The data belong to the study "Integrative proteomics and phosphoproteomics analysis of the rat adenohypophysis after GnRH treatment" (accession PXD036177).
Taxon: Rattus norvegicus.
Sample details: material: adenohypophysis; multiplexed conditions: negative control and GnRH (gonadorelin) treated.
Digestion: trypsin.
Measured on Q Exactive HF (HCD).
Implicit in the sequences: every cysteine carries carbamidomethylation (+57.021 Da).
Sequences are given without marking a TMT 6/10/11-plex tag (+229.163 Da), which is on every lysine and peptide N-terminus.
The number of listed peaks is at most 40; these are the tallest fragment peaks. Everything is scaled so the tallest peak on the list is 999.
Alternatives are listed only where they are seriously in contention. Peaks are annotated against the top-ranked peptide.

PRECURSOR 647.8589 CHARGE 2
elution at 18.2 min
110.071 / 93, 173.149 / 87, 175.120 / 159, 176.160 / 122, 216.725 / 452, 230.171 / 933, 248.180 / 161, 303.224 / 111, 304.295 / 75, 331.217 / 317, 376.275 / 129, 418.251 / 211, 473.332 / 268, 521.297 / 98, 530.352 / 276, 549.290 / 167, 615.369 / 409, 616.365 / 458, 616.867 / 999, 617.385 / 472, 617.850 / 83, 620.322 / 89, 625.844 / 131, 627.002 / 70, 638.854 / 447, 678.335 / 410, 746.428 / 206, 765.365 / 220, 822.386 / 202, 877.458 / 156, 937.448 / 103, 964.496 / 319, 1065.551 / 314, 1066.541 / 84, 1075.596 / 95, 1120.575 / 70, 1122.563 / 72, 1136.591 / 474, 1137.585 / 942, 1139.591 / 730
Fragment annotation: y1 = 376.275, y2 = 473.332, y3 = 530.352, y4 = 617.385, y5 = 746.428, y6 = 877.458, y7 = 964.496, b1 = 331.217, b2 = 418.251, b3 = 549.290, b4 = 678.335, b5 = 765.365, b6 = 822.386, a1 = 303.224, a3 = 521.297, p-H2O²⁺ = 638.854, whole tag = 230.171
Top candidate: TSMESGPK, 0.99
Modified residues: only the fixed ones | Elemental formula: C49[13C]8H97N11[15N]2O18S | Error: +2.2 ppm | Intensity explained: 44% | Backbone bonds with an ion: 7 of 7 | Protein: G-protein coupled receptor-associated sorting protein 1 (Gprasp1, Q920R4) | Position in protein: 472-479 | Protein's organism: Rattus norvegicus | Residues the ladder does not order: none